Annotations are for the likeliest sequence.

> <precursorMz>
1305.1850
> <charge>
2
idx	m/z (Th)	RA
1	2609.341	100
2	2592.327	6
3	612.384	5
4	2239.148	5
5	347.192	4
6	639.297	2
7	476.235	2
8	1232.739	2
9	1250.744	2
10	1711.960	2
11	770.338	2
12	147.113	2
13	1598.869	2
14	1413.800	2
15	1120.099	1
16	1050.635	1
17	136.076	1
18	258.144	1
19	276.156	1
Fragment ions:
147.11,y1+
276.16,y2+
347.19,y3+
476.24,y4+
639.30,y5+
770.34,y6+
612.38,b6+
1050.64,b10+
1250.74,b12+
1413.80,b13+
1598.87,b15+
1711.96,b16+
258.14,y2-H2O+
1232.74,b12-H2O+
136.08,Y immonium
Matches:
1) RLSLAAPVLETVYANLQMYEAEK (near certain, 99%)
Modified residues: none
Formula: C117H189N29O36S
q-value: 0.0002
From protein: Uncharacterized oxidoreductase YkpB (ykpB, O31717)

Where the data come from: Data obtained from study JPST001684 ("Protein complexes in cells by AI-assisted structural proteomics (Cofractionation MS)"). The sample under study is from Bacillus subtilis subsp. subtilis str. 168. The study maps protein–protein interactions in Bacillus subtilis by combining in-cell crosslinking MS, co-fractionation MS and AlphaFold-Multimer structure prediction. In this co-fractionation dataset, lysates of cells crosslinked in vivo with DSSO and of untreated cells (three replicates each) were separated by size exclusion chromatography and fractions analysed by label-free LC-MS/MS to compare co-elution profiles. Recorded for this sample: strain: 168. Digestion enzyme: trypsin. Source instrument: Q Exactive.